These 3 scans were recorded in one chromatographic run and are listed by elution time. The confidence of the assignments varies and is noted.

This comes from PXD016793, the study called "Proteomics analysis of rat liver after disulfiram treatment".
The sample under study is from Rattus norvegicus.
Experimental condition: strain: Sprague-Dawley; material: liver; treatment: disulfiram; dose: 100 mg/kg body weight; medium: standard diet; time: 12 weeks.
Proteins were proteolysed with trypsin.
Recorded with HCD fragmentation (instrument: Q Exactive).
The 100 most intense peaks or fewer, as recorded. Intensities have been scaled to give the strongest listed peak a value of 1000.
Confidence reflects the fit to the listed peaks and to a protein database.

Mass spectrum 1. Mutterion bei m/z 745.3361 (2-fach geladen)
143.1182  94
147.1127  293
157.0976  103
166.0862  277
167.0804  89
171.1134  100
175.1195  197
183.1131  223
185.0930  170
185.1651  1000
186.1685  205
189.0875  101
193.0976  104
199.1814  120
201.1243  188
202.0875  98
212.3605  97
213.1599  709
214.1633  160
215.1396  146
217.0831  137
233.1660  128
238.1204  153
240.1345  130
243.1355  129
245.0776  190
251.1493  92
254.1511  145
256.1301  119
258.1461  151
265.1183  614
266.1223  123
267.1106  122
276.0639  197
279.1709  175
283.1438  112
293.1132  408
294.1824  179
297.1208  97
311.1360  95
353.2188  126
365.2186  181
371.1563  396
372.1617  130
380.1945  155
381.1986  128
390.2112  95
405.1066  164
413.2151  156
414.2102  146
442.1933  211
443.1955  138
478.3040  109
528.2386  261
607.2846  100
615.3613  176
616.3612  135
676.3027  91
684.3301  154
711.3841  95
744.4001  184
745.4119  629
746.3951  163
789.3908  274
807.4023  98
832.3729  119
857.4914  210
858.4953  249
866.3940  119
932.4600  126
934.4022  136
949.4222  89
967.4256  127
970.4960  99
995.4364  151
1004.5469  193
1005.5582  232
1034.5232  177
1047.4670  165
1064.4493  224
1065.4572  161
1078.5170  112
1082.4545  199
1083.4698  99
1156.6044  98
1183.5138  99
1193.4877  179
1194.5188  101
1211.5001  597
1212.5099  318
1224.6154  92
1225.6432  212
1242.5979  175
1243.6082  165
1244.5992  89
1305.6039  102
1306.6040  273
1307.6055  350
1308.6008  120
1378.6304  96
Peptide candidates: {"ESPVH(+57.02)SIC(+57.02)DELF": "70%", "another sequence or form": "30%"}
Peak identities:
y1 166.0862
a2 189.0875
b2 217.0831
y2 279.1709
b5 607.2846
b6-18 676.3027
b7-18 789.3908
b7 807.4023
b8-18 949.4222
b8 967.4256
b9-18 1064.4493
b9-18+i 1065.4572
b9 1082.4545
a10 1183.5138
b10-18 1193.4877
b10 1211.5001
b10+i 1212.5099

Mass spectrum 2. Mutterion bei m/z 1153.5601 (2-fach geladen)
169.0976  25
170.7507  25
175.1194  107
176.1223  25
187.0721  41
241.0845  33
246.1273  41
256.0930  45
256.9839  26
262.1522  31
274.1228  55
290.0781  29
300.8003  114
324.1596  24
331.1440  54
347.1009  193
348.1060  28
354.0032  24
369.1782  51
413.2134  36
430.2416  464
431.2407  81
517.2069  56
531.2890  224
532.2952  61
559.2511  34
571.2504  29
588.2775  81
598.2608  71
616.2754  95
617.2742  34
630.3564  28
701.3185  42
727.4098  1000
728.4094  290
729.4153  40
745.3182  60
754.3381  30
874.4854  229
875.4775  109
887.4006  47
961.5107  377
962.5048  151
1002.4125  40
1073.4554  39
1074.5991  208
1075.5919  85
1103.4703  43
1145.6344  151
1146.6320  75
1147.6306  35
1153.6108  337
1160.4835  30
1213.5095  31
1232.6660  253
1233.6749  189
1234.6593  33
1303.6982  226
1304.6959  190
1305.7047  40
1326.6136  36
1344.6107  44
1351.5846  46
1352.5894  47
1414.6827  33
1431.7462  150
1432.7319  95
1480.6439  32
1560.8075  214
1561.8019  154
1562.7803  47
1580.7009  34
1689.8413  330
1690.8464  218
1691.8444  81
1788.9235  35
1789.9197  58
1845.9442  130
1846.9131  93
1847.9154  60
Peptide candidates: {"GEC(+57.02)LGVEEQASALSFPVTPASR as its M+1 isotope": "99%"}
Calculated monoisotopic mass: 2304.1056 Da; Explained intensity: 79%; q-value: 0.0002; Order taken from the database: G1-E2, P19-A20
Peak identities:
int(PA) 169.0976
y1 175.1194
y1+i 176.1223
b2 187.0721
int(C(+57.02)L-28) 246.1273
y2 262.1522
int(C(+57.02)L) 274.1228
int(EC(+57.02)) 290.0781
int(C(+57.02)LG) 331.1440
b3 347.1009
b3+i 348.1060
y4-17 413.2134
y4 430.2416
y4+i 431.2407
b5 517.2069
y5 531.2890
y5+i 532.2952
a6 588.2775
b6-18 598.2608
b6 616.2754
b6+i 617.2742
y6 630.3564
y7 727.4098
y7+i 728.4094
y7+2i 729.4153
b7 745.3182
y8 874.4854
y9 961.5107
b9 1002.4125
b10 1073.4554
y10 1074.5991
y11 1145.6344
y11+i 1146.6320
y11+2i 1147.6306
b11 1160.4835
b12-18 1213.5095
y12 1232.6660
y12+i 1233.6749
y13 1303.6982
y13+i 1304.6959
y13+2i 1305.7047
b13-18 1326.6136
b13 1344.6107
y14 1431.7462
y15 1560.8075
y15+i 1561.8019
y16 1689.8413
y16+i 1690.8464
y16+2i 1691.8444
y17 1788.9235
y17+i 1789.9197
y18 1845.9442

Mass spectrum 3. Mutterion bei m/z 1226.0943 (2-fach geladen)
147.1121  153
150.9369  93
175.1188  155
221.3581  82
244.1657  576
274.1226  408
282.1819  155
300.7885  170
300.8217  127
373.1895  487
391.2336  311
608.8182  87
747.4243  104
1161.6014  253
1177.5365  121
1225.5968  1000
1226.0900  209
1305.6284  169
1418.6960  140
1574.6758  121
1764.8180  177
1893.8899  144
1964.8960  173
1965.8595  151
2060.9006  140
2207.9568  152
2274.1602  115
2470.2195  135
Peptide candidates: {"LC(+57.02)VIAEC(+57.02)GELKEGDEWGIFPK as its M+1 isotope": "99%"}
Calculated monoisotopic mass: 2449.1658 Da; Explained intensity: 46%; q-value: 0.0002; Order taken from the database: L1-C2, C7-L10, E12-E15, W16-I18
Peak identities:
y1 147.1121
y2 244.1657
b2 274.1226
b3 373.1895
y3 391.2336
y6 747.4243
y10 1177.5365
y11 1305.6284
y15 1764.8180
y16 1893.8899
y17 1964.8960